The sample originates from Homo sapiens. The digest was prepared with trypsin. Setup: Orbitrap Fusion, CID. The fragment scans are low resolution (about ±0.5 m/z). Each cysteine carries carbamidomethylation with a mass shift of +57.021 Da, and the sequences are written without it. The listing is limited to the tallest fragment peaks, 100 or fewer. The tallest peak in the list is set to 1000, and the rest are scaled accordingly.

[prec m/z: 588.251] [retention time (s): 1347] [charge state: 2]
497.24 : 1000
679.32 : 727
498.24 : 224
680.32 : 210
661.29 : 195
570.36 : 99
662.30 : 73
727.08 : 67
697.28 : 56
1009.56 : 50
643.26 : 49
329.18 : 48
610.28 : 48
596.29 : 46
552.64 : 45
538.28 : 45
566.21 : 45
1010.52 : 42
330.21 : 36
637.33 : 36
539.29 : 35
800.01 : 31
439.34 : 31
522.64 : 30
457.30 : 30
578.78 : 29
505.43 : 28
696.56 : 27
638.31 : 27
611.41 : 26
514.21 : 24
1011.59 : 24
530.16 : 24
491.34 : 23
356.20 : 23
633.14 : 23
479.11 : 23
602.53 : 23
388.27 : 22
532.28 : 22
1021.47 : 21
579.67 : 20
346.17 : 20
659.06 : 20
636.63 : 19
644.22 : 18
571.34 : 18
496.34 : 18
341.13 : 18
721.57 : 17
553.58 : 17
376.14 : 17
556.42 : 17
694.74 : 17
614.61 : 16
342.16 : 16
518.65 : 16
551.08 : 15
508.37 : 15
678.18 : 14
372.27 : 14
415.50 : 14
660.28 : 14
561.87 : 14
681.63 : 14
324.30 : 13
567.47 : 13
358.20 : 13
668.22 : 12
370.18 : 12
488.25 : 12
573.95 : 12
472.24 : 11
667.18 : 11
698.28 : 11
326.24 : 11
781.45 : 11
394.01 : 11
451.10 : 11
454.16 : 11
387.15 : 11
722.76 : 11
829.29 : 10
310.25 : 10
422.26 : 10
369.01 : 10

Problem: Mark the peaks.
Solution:
329.18  y2 +YM[+15.9949]
497.24  y4 +PA
610.28  y5 +L
697.28  y6 +S
479.11  b4
566.21  b5 +S
679.32  b6 +L
661.29  b6-H2O
538.28  a5
498.24  y4 isotope
662.30  b6-H2O isotope
680.32  b6 isotope
698.28  y6 isotope

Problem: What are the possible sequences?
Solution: SEDFSLPAYM[+15.9949]
Match confidence: 0.99